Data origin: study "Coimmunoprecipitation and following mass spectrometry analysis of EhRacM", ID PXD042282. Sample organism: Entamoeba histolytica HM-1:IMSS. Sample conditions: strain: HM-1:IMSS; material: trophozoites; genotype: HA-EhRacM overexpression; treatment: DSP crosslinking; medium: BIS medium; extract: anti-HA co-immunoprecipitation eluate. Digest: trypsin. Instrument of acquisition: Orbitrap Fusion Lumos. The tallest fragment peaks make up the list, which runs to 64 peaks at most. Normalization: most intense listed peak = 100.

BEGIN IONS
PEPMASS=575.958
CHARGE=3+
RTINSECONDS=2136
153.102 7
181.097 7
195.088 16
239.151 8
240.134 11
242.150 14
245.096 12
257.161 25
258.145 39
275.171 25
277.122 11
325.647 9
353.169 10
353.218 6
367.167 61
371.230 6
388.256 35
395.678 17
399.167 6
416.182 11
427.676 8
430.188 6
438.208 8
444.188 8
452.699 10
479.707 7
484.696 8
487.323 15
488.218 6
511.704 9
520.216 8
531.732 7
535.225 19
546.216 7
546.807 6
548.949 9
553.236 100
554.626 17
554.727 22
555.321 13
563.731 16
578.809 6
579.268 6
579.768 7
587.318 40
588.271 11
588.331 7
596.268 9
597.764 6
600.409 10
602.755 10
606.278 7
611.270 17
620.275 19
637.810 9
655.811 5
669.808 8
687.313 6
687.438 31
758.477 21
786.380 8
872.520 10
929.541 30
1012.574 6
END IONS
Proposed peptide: HGKDDPM[Oxidation]GNASLVLQK
Match confidence: 99%
Modified residues: oxidation on M7; Cleavages seen: 12 of 15; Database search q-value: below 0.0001; Protein match: C2 domain protein, putative (EHI_015290, C4M0W7); Position in protein: 102-117; Taxon: Entamoeba histolytica; Observed mass: 1724.852 Da; Residues whose order the peaks leave open: H1-G2, K3-D4, Q15-K16
Labelled peaks:
553.236 b5
587.318 y11 2+
258.145 y2-NH3
388.256 y3
687.438 y6
929.541 y9
257.161 y2-H2O
275.171 y2
554.727 b11-H2O 2+
758.477 y7
620.275 b12 2+
535.225 b5-H2O
611.270 b12-H2O 2+
554.626 prec-CH4SO 3+
563.731 b11 2+
195.088 b2
487.323 y4
242.150 LQ internal
555.321 y11-CH4SO 2+
245.096 PM[Oxidation] internal
277.122 b5 2+
872.520 y8
600.409 y5
325.647 b6 2+
511.704 b10-NH3 2+
669.808 b13 2+
427.676 b8 2+
484.696 b9 2+
438.208 b4
520.216 b10 2+
1012.574 y10-CH4SO
371.230 y3-NH3
399.167 b7 2+
578.809 y11-NH3 2+